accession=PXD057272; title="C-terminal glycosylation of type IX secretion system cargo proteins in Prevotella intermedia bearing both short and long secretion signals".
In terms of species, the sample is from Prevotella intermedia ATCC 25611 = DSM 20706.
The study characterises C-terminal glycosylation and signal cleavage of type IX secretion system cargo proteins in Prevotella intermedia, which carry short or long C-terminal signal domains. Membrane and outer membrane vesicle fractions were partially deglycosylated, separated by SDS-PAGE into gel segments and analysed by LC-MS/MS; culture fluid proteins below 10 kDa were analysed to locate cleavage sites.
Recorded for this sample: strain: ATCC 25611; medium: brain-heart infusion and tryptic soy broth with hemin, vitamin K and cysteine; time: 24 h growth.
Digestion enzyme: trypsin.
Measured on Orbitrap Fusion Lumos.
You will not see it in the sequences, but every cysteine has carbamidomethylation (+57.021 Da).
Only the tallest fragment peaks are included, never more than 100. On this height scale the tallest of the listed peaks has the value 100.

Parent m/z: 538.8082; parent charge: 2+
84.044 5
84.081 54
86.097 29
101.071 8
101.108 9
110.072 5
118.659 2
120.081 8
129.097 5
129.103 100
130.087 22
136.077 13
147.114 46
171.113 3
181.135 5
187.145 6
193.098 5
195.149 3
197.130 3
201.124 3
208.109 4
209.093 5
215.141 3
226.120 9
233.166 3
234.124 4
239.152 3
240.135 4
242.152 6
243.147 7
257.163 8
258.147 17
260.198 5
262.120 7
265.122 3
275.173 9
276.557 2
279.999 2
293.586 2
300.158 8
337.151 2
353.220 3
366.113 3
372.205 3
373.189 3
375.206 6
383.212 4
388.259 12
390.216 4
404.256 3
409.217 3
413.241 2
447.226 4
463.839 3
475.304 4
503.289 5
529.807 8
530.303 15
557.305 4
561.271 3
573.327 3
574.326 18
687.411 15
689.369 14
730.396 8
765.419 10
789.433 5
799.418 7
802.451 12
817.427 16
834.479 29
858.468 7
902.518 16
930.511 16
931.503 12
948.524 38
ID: KNFLADLQK
Assignment confidence: confident
Molecular formula: C49H81N13O14
Monoisotopic mass: 1075.6026 Da
Precursor error: -0.7 ppm
Backbone bonds with an ion: 8 of 8
Residues the ladder does not order: none
Assigned peaks: 84.044 is Q-NH3 immonium, 84.081 is K-NH3 immonium, 86.097 is L/I immonium, 101.071 is Q immonium, 101.108 is a1, 120.081 is F immonium, 129.103 is y1-H2O, 130.087 is y1-NH3, 147.114 is y1, 226.120 is b2-NH3, 234.124 is internal-NF-CO, 242.152 is internal-LQ, 243.147 is b2, 257.163 is y2-H2O, 258.147 is y2-NH3, 262.120 is internal-NF, 275.173 is y2, 300.158 is internal-LAD, 372.205 is b3-H2O, 373.189 is b3-NH3, 375.206 is internal-NFL, 388.259 is y3, 390.216 is b3, 413.241 is internal-LADL, 447.226 is internal-FLAD, 503.289 is y4, 529.807 is parent-H2O^2, 530.303 is parent-NH3^2, 574.326 is y5, 687.411 is y6, 689.369 is b6, 802.451 is b7, 834.479 is y7, 902.518 is a8, 930.511 is b8, 931.503 is y8-NH3, 948.524 is y8